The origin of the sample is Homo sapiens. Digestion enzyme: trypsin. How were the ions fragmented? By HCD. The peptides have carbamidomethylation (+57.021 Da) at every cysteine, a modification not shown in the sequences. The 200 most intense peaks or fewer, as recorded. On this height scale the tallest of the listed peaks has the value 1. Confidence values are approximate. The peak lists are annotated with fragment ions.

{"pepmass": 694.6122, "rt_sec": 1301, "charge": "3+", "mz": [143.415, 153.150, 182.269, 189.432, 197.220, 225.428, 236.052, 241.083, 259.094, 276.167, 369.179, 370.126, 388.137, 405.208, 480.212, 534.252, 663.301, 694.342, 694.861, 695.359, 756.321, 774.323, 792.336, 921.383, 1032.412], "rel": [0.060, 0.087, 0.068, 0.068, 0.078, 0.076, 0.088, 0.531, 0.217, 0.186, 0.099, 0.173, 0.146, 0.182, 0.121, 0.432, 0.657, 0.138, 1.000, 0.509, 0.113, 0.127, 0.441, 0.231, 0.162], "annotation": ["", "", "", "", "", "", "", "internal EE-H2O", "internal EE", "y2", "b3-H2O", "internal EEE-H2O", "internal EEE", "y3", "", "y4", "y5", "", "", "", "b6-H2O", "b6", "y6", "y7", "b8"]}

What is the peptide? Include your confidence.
{"EKEEEEEEEEEEEETR": "99%"}

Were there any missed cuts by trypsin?
Missed sites: 1, after K2.

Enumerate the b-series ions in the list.
b6 and b8.

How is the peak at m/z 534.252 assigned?
m/z 534.252: y4, the last 4 residues (EETR), charge 1+.